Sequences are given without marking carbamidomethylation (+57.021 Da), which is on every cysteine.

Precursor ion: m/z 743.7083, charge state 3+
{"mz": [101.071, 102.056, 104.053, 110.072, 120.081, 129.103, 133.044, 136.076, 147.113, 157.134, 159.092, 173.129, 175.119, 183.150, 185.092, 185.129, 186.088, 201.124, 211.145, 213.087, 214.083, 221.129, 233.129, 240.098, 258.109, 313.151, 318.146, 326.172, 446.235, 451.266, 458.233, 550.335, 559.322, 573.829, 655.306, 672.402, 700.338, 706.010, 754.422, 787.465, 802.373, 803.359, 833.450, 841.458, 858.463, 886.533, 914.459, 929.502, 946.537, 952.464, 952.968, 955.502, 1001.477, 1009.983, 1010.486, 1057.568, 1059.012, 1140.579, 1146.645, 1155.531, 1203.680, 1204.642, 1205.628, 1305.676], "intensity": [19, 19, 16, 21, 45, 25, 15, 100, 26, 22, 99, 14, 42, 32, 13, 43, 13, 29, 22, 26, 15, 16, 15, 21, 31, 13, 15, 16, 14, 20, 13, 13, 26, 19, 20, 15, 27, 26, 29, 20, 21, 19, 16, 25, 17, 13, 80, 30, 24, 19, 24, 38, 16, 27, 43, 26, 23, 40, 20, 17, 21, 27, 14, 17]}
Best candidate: LPDGSSVMHTFQADALLEAAR
Conf.: high
Elemental formula: C96H153N27O32S | Monoisotopic mass: 2228.0896 Da | Cleavages seen: 12 of 20 | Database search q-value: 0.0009 | Order taken from the database: G4-H9, D14-A15, E18-A20
Fragment assignments:
| m/z | ion |
|---|---|
| 101.071 | imm. Q |
| 102.056 | imm. E |
| 104.053 | imm. M |
| 110.072 | imm. H |
| 120.081 | imm. F |
| 175.119 | y1 |
| 183.150 | a2 |
| 211.145 | b2 |
| 258.109 | internal ADA |
| 318.146 | internal SVM |
| 326.172 | b3 |
| 446.235 | y4 |
| 559.322 | y5 |
| 672.402 | y6 |
| 706.010 | y20(3+) |
| 858.463 | y8 |
| 929.502 | y9 |
| 952.464 | y18(2+) |
| 952.968 | y18(2+) M+1 |
| 1001.477 | y19-NH3(2+) |
| 1009.983 | y19(2+) |
| 1010.486 | y19(2+) M+1 |
| 1057.568 | y10 |
| 1204.642 | y11 |
| 1305.676 | y12 |

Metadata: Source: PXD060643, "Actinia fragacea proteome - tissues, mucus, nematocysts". Source species: Actinia fragacea. Experimental condition: extract: SDT buffer protein extract, trypsin digest. Protease for the digest: trypsin. The fragmentation method was HCD, and the measurements were made on Q Exactive HF.